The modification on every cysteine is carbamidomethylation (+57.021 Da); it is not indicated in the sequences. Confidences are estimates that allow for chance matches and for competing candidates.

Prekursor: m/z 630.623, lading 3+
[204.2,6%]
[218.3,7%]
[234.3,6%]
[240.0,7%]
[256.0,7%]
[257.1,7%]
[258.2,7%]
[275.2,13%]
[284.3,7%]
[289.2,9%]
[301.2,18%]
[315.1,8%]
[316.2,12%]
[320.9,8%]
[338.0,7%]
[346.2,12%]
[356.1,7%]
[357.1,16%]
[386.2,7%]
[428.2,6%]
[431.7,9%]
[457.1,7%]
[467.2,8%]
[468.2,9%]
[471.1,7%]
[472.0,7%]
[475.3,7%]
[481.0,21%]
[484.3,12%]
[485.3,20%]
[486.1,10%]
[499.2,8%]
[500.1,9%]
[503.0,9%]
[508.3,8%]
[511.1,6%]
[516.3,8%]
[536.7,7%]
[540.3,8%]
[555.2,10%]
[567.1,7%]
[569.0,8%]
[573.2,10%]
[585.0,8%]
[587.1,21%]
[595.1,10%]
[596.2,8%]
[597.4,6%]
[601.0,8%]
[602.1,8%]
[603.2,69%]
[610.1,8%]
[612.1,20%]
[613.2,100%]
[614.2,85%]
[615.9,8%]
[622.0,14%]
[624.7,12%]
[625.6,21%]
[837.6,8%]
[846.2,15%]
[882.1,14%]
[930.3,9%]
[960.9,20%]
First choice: KADELDEEPGGHHHYR, 99%
Mods: none | Elemental formula: C80H116N26O28 | Bonds covered: 5 of 15 | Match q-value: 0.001 | Measured neutral mass: 1888.847 Da | Residues whose order the peaks leave open: K1-D3, E4-E8, P9-H12, Y15-R16
Ions assigned: 338.0 [y2] | 475.3 [y3] | 612.1 [y4] | 481.0 [y8^2] | 315.1 [b3] | 930.3 [b8] | 595.1 [y4-17] | 846.2 [y14^2 or y7-17] | 624.7 [prec-18^3]

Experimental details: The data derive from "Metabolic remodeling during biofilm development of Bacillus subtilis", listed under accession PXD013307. Sample organism: Bacillus subtilis subsp. subtilis NCIB 3610 = ATCC 6051 = DSM 10. Conditions of this sample: strain: NCIB 3610; material: pellicle biofilm cells; time: 32 h. Digested with trypsin. Fragmentation mode: HCD. The fragment scans are low resolution (about ±0.5 m/z).